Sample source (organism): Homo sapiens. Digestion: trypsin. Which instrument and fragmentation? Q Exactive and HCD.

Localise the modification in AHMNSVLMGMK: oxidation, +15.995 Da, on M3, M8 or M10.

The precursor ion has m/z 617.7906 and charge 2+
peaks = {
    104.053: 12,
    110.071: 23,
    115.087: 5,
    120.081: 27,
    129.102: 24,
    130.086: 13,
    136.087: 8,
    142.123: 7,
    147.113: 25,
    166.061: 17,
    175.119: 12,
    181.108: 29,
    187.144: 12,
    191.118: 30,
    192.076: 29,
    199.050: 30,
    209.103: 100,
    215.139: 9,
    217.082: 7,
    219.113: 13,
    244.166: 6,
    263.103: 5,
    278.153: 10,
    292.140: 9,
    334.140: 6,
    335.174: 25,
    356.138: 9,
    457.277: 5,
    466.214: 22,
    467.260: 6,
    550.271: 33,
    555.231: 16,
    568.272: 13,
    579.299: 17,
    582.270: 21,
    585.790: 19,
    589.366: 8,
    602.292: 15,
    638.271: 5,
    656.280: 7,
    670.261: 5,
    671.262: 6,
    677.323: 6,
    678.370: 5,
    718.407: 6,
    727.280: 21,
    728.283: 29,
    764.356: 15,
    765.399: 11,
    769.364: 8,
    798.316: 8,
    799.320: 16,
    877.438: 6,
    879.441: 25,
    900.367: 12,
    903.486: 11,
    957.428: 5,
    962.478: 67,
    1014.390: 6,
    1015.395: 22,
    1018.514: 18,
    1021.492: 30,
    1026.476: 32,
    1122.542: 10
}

It is on M3, making the peptide AHM[+15.9949]NSVLMGMK. M3 fits y4+ at 466.214, y5+ at 579.299 and y8+ at 879.441; the alternative, M8, fails to. The site that agrees with y3+ at 335.174, y4+ at 466.214 and y8+ at 879.441 is M3 and not M10.

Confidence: 0.99
Annotation:
104.053: imm. M
110.071: imm. H
129.102: y1-H2O+
130.086: y1-NH3+
147.113: y1+
181.108: a2+
209.103: b2+
278.153: y2+
292.140: b3-CH4SO+
335.174: y3+
356.138: b3+
466.214: y4+
550.271: y10-CH4SO++
579.299: y5+
582.270: y10++
585.790: precursor-CH4SO++
638.271: b6-H2O+
656.280: b6+
678.370: y6+
765.399: y7+
769.364: b7+
879.441: y8+
957.428: b9+
962.478: y9-CH4SO+
1026.476: y9+